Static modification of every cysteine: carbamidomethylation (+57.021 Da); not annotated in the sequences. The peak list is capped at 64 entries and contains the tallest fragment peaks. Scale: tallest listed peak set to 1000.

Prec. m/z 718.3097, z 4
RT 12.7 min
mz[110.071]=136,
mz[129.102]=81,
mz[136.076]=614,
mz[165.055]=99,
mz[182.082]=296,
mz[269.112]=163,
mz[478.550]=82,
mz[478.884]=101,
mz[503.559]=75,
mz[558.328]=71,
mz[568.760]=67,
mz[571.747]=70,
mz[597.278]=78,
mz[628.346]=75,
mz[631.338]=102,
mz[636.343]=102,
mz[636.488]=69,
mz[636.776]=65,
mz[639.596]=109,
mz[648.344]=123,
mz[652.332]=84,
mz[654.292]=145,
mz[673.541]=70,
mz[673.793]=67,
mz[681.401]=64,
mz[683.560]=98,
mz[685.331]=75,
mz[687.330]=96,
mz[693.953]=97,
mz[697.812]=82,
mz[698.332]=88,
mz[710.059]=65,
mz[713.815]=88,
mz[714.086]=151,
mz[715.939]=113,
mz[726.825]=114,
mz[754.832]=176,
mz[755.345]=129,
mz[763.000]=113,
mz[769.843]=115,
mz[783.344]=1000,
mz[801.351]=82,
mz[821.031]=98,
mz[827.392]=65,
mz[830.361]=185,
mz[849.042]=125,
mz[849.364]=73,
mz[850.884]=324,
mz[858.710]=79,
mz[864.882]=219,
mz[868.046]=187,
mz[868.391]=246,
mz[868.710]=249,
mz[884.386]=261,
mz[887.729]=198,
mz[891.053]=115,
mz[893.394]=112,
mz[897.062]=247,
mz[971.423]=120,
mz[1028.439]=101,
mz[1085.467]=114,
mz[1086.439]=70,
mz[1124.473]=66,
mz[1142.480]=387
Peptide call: GRGSRGGSGGSYGGGGSGGGYGGGSGSRGGSGGSY
Confidence in the match: 90%
Molecular formula: C111H168N44O47; Precursor mass error: -0.4 ppm; Protein match: Keratin, type I cytoskeletal 9 (KRT9, P35527); Location: 486-520; Organism: Homo sapiens; Order not shown by the fragments: G1-G13, G26-R28, G29-G32
Matched peaks: [(136.076, "imm. Y"), (182.082, "y1"), (269.112, "y2"), (503.559, "b19³⁺"), (568.760, "b13²⁺"), (571.747, "y14²⁺"), (597.278, "b14²⁺"), (654.292, "b16²⁺"), (697.812, "b17²⁺"), (698.332, "b8-NH3"), (713.815, "prec-H2O⁴⁺"), (754.832, "b19²⁺"), (755.345, "b9-NH3"), (763.000, "b28³⁺"), (783.344, "b20²⁺"), (849.042, "b32³⁺"), (864.882, "b21²⁺"), (868.046, "b33³⁺"), (884.386, "y10"), (893.394, "b22²⁺"), (897.062, "b34³⁺"), (971.423, "y11"), (1028.439, "y12"), (1085.467, "y13"), (1124.473, "y14-H2O"), (1142.480, "y14")]

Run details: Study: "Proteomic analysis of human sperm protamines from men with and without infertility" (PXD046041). This one is from Homo sapiens. Sample conditions: material: sperm; extract: acid-extracted protamines, gel bands of protamine 1 and 2. Digestion protease: chymotrypsin. The instrument was Orbitrap Fusion Lumos.